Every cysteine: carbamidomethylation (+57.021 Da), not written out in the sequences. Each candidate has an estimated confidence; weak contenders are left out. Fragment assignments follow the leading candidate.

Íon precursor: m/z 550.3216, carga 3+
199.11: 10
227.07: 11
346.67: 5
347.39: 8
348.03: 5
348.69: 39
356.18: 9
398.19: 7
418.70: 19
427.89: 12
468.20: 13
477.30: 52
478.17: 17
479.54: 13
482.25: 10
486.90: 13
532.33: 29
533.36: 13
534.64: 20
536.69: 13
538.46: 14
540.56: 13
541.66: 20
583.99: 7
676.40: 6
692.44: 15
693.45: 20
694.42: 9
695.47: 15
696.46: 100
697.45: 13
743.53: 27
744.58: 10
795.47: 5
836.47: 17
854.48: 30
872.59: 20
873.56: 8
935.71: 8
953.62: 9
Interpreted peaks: 696.46 is y6, 348.69 is y6++, 795.47 is y7 +V, 398.19 is y7++, 854.48 is b7, 427.89 is b7++, 953.62 is b8 +V, 477.30 is b8++, 676.40 is b12++, 482.25 is y4-H2O, 836.47 is b7-H2O, 418.70 is b7-H2O++, 697.45 is y6 iso1
Assignment: LYTLVTYVPVTTFK[Label:2H(4)]
ID confidence: possible, 60%
Observed mass: 1647.943 Da

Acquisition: Derived from Homo sapiens. Sample details: strain: Flp-In T-REx 293; material: cells; time: 3 h induction. Digestion enzyme: trypsin. The measurements were made on LTQ Orbitrap Elite. Fragment m/z values are accurate only to about 0.5.